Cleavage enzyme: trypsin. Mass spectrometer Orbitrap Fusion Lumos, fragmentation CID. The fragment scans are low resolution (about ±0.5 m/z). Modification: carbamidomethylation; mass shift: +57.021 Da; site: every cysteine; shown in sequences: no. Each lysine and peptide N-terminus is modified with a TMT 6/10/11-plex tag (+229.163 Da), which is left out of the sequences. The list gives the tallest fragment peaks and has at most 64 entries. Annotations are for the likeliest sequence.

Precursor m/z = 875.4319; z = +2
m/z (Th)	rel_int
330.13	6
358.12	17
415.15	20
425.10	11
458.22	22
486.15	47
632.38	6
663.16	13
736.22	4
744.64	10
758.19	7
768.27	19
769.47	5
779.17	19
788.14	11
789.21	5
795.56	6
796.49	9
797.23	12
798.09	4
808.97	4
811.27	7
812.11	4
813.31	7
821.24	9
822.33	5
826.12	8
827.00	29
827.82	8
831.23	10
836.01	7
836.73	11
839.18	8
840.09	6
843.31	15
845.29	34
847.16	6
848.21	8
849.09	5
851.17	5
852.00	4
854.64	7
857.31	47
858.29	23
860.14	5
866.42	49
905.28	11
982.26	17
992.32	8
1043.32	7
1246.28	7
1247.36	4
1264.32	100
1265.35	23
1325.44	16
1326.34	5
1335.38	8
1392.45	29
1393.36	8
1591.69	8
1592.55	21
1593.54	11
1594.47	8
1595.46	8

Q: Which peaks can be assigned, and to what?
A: {"425.10": "y3 +YSR", "758.19": "y6 +GFE", "845.29": "y7 +S", "982.26": "y8 +H", "1264.32": "y11 +PGQ", "1335.38": "y12 +A", "1392.45": "y13 +G", "358.12": "b1 +Q", "415.15": "b2 +G", "486.15": "b3 +A", "768.27": "b6 +PGQ", "905.28": "b7 +H", "992.32": "b8 +S", "1325.44": "b11 +GFE", "663.16": "b11^2+", "744.64": "b12^2+ +Y", "330.13": "a1", "458.22": "a3", "866.42": "parent-H2O^2+", "1265.35": "y11 iso1", "1326.34": "b11 iso1", "1393.36": "y13 iso1"}

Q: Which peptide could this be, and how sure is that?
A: QGAPGQHSGFEYSR (99%)

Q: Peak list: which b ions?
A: b1, b2, b3, b6, b7, b8, b11 and b12.

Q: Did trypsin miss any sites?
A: Zero.

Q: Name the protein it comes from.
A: Cystathionine gamma-lyase (CTH, P32929), residues 49 to 62.

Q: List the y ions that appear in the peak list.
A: y3, y6, y7, y8, y11, y12 and y13.